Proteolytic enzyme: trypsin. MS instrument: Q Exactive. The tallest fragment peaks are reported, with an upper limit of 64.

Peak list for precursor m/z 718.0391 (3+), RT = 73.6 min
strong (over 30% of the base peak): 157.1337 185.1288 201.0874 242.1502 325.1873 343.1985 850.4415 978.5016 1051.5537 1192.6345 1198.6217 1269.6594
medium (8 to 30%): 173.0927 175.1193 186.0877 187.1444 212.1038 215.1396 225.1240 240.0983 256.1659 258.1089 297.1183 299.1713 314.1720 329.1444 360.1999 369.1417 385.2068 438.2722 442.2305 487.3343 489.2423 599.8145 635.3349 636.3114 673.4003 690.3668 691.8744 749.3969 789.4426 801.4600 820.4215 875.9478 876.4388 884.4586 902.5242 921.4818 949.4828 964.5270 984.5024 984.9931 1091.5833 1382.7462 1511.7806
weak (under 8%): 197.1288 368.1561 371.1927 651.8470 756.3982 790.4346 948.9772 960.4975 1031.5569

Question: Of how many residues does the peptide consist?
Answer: Peptide length = 20 residues.

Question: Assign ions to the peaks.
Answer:
ion	m/z
a2	157.1337
b2	185.1288
y10	1198.6217
y9	1051.5537
y11	1269.6594
y6	673.4003
y1	175.1193
y15^2+	820.4215
b3	256.1659
internal-GAE	258.1089
y7	801.4600
y8	964.5270
y11^2+	635.3349
y16-NH3^2+	875.9478
internal-AEQ	329.1444
y12^2+	691.8744
y10^2+	599.8145
y12	1382.7462
y18^2+	984.5024
internal-GAE-H2O	240.0983
y13	1511.7806
y16^2+	884.4586
internal-LAEQ	442.2305
y17^2+ iso1	949.4828
b4	385.2068
internal-LAE	314.1720
y4	487.3343
y13^2+	756.3982
internal-GAEL	371.1927
y17^2+	948.9772

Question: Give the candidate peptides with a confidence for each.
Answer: ALAEQGAELAFSYQGEALKR (confidence 0.99)
Probable second peptide in the scan: LQTLGATIFEGQR, 2+, precursor 717.39. Ions: b2 242.1502, b3 343.1985, y3 360.1999, y4 489.2423, y5 636.3114, y6 749.3969, y7 850.4415, y8 921.4818, y9 978.5016, y10 1091.5833, y11 1192.6345